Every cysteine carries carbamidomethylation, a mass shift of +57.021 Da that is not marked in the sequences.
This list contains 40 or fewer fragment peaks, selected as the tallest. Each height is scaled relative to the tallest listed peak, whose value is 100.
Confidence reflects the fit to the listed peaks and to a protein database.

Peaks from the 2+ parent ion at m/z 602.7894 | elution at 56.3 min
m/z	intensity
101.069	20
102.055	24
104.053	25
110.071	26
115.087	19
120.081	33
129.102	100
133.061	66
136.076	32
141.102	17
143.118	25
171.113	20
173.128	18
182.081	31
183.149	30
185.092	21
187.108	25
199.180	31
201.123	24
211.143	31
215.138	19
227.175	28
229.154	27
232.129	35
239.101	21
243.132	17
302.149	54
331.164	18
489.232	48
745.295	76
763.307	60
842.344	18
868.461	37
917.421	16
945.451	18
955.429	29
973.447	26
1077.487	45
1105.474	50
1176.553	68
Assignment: EMMKENPLVN 0.90
Elemental formula: C50H85N13O17S2; Calculated monoisotopic mass: 1203.5628 Da; Precursor error: +1.2 ppm; Explained intensity: 28%; Backbone bonds with an ion: 3 of 9; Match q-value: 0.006; Protein: Sulfotransferase 1B1 (Sult1b1, Q9QWG7); Order not fixed by the main ion series: E1-N6, P7-L8
Fragment annotation: 133.061 is y1+ | 232.129 is y2+ | 763.307 is b6+ | 973.447 is b8+ | 745.295 is b6-H2O+ | 842.344 is b7-H2O+ | 955.429 is b8-H2O+ | 102.055 is a1+ | 945.451 is a8+ | 104.053 is imm(M)

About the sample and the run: The biological material was derived from Mus musculus. No protease step here; the peptides were measured undigested. The instrument used was Q Exactive.